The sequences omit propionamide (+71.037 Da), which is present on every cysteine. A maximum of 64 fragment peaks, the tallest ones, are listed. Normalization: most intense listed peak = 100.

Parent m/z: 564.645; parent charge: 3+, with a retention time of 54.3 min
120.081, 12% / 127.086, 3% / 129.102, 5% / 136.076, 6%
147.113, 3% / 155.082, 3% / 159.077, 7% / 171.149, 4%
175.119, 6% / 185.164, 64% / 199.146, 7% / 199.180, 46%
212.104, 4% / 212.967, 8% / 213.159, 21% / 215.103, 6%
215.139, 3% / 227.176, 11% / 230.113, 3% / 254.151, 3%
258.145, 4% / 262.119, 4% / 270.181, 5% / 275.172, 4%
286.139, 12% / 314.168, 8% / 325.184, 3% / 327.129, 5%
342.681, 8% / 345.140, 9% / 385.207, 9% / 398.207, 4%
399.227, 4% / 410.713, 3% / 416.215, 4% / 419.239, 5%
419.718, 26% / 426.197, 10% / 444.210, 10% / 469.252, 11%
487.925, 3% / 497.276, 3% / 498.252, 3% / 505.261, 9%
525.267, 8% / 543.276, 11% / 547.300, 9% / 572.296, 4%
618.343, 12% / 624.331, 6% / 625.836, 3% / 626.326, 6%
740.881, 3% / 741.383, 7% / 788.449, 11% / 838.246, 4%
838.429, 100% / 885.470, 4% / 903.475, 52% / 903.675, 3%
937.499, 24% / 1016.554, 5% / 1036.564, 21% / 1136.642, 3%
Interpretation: VLGTADVVVPGHGAPFR
Probability correct: 99%
Other contenders: nothing close
Intensity explained: 58%
Bonds covered: 11 of 16
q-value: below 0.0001
Organism: Bos taurus
Precursor neutral mass: 1690.913 Da
Order not fixed by the main ion series: V1-L2, T4-A5, D6-V7, G13-A14, P15-F16
Labelled peaks: 838.429 [y8]; 185.164 [a2]; 419.718 [y8++]; 937.499 [y9]; 1036.564 [y10]; 213.159 [b2]; 120.081 [immonium F]; 286.139 [internal ADV]; 469.252 [y9++]; 385.207 [internal ADVV]; 345.140 [internal GTAD]; 547.300 [y5]; 342.681 [y6++]; 314.168 [internal DVV]; 159.077 [internal GT]; 199.146 [internal VV]; 741.383 [y7]; 215.103 [internal DV]; 175.119 [y1]; 419.239 [y3]; 270.181 [b3]; 212.104 [internal GTA-H2O]; 171.149 [internal VV-CO]; 254.151 [internal VPG]; 155.082 [internal PG]; 127.086 [internal PG-CO]; 625.836 [y12++]; 230.113 [internal GTA]
Likely interfering peptide: LIDGILTEQK (2+, m/z 565.33): 147.113 [y1]; 227.176 [b2]; 275.172 [y2]; 505.261 [y4]; 618.343 [y5]; 788.449 [y7]; 903.475 [y8]; 1016.554 [y9]

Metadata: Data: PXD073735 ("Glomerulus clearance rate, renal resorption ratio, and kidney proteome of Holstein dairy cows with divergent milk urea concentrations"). Derived from Bos taurus. Recorded for this sample: strain: German Holstein; material: kidney cortex and medulla; medium: total mixed ration, 15% crude protein. Proteins were digested with trypsin. Acquisition was done on Q Exactive HF.